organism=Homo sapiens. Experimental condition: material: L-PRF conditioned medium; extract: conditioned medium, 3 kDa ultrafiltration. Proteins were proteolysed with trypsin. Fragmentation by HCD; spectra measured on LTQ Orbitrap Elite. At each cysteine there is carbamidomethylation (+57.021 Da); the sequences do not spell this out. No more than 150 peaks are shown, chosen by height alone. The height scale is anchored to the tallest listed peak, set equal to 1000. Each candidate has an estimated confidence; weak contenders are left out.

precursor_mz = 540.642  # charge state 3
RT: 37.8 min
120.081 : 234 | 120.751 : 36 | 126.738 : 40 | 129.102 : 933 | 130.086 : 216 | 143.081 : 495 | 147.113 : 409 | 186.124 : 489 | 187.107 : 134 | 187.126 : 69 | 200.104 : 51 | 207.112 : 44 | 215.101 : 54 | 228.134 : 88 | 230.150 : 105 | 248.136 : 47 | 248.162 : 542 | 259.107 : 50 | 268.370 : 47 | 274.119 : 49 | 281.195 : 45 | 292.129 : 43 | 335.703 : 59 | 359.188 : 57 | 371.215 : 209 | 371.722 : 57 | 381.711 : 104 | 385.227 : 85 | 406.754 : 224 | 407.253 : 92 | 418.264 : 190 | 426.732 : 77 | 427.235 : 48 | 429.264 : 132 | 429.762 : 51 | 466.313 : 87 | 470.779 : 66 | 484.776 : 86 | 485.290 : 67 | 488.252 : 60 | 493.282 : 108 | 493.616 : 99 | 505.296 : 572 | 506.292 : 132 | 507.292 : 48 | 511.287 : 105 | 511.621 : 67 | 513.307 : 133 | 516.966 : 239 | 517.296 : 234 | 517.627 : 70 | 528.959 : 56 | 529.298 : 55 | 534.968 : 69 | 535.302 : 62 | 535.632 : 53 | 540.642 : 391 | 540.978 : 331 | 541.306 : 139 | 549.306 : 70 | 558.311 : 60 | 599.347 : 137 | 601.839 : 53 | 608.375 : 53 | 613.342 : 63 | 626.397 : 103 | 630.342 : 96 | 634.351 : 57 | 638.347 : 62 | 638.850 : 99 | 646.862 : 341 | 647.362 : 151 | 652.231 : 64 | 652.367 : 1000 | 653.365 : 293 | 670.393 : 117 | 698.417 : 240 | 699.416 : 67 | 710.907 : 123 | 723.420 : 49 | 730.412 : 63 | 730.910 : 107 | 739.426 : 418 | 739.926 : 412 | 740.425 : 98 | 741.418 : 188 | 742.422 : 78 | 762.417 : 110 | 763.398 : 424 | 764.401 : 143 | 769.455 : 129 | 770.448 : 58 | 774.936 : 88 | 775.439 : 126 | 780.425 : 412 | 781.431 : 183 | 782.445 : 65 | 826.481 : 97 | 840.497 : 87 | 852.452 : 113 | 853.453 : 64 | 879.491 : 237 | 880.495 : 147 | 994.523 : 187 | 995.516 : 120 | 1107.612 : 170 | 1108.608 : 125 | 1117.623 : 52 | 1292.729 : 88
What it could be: {"AAGKGKLDVQFSGLTK": "very strong, 99%"}
PTMs: none
Chemical formula: C72H122N20O22
Calculated mass: 1618.9043 Da
Bonds covered: 15 of 15
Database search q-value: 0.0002
From protein: Filamin-A (FLNA, P21333)
Species: Homo sapiens
Measured neutral mass: 1618.904 Da
Residues whose order the peaks leave open: none
Ion assignments:
652.367 y6
129.102 y1-H2O
505.296 y5
248.162 y2
143.081 b2
186.124 GK internal
763.398 y7-NH3
739.426 y14++
780.425 y7
739.926 y14++ iso1
147.113 y1
540.642 precursor+++
646.862 y12++
540.978 precursor+++ iso1
653.365 y6 iso1
516.966 y15+++
879.491 y8
517.296 y15+++ iso1
120.081 imm F
130.086 y1-NH3
371.215 b8++
418.264 y4
741.418 b8
994.523 y9
781.431 y7 iso1
1107.612 y10
647.362 y12++ iso1
880.495 y8 iso1
764.401 y7-NH3 iso1
187.107 DV-CO internal
513.307 b6
775.439 y15++ iso1
1108.608 y10 iso1
710.907 y13++
762.417 y7-H2O
493.282 y14+++
730.910 y14-NH3++
230.150 y2-H2O
381.711 y7-H2O++
626.397 b7
493.616 y14+++ iso1
740.425 y14++ iso2
630.342 b13++
774.936 y15++
228.134 VQ internal
1292.729 y12
840.497 b9
484.776 b10++
385.227 b5
742.422 b8 iso1
517.627 y15+++ iso2
549.306 b11-H2O++
534.968 precursor-NH3+++
187.126 GK internal iso1
730.412 y14-H2O++
638.347 y12-NH3++
535.302 precursor-NH3+++ iso1
558.311 b11++
634.351 y6-H2O
215.101 DV internal
535.632 precursor-NH3+++ iso2
601.839 b12++
200.104 b3
723.420 b8-H2O
274.119 FSG-H2O internal
292.129 FSG internal